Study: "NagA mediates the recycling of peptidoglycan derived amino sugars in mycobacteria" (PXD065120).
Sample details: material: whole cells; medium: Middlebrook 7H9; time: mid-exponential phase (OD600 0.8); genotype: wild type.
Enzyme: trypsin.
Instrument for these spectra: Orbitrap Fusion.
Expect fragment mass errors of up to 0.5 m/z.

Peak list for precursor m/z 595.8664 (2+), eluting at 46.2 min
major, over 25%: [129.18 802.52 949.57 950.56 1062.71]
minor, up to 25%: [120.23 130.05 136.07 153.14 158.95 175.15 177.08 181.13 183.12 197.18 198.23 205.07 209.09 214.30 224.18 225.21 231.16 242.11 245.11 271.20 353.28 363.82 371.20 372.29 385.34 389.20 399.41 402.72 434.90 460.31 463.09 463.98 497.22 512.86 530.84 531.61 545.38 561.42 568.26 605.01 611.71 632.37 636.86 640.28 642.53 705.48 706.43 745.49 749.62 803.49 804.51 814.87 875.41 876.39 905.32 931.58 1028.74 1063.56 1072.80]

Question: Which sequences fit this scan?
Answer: KIFGLATATIR
Est. probability: 99%

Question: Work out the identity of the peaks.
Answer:
  120.23 immonium F
  175.15 y(1)
  214.30 a(2)
  224.18 b(2)-H2O
  242.11 b(2)
  271.20 y(2)-NH3
  460.31 y(4)
  561.42 y(5)
  632.37 y(6)
  745.49 y(7)
  802.52 y(8)
  803.49 y(8) iso1
  931.58 y(9)-H2O
  949.57 y(9)
  950.56 y(9) iso1
  1062.71 y(10)
  1063.56 y(10) iso1

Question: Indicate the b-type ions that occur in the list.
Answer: b2.

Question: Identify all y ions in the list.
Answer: y1, y4, y5, y6, y7, y8, y9 and y10.

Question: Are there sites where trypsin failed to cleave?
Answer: missed=1; after K1.

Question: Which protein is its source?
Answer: MaoC-like dehydratase (MSMEI_6572, I7FVN2), residues 330 to 340.